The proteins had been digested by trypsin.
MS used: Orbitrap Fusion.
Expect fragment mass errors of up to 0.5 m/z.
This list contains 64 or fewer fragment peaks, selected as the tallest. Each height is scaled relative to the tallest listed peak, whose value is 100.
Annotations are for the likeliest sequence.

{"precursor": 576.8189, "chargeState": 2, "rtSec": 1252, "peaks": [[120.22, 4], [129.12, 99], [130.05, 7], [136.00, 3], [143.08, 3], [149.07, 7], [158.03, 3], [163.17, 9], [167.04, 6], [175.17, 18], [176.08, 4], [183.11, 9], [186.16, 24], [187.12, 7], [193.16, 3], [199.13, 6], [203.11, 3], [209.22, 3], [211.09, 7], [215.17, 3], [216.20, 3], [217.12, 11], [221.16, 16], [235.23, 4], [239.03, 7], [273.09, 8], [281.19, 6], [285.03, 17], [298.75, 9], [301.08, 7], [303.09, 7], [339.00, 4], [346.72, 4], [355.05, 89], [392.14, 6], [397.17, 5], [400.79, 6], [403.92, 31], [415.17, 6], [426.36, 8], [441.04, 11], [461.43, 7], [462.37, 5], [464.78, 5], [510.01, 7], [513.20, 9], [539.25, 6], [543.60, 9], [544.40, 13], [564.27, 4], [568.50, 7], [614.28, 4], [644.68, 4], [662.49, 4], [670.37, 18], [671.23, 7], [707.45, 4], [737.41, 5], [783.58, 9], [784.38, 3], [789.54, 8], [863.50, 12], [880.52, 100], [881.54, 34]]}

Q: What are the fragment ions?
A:
- 175.17: y1
- 426.36: y3
- 539.25: y4
- 670.37: y5
- 783.58: y6
- 880.52: y7
- 441.04: y7++
- 273.09: b3
- 614.28: b6
- 158.03: y1-NH3
- 863.50: y7-NH3
- 671.23: y5 isotope
- 784.38: y6 isotope
- 881.54: y7 isotope

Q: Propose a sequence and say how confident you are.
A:
  SGKPLMIHNR (high)